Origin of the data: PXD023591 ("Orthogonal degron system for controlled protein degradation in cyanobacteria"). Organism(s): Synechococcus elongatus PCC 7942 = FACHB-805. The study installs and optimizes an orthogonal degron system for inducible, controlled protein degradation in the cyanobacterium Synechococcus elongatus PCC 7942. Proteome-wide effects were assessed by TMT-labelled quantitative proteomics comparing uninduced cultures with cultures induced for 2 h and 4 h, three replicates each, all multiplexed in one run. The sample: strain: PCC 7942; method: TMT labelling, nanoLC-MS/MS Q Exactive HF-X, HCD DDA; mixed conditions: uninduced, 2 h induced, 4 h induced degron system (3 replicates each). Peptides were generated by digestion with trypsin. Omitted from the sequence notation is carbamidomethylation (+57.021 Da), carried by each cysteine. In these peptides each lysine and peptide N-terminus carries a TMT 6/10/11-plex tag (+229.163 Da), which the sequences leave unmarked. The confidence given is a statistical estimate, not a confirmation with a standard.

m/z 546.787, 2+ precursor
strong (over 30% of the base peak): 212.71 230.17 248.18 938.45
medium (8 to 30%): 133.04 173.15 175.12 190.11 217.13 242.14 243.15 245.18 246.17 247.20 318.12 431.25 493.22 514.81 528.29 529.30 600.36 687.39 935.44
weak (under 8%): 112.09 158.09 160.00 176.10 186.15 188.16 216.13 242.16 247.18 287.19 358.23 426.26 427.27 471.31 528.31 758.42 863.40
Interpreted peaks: y1+ 175.12; y4+ 493.22; b1+ 287.19; b2+ 358.23; b3+ 471.31; b4+ 600.36; b5+ 687.39; b6+ 758.42; y1-NH3+ 158.09; y2-NH3+ 318.12; immonium R-NH3 112.09; immonium C(cam) 133.04; cleaved tag 230.17
Likeliest peptide: GAIESACR
Match probability: 99%
Modifications: only the fixed ones; Theoretical neutral mass: 1091.5596 Da; Share of listed intensity explained: 32%; Bonds covered: 7 of 7; Protein match: Amidophosphoribosyltransferase (purF, Q55038); Location: 173-180; Measured neutral mass: 1091.559 Da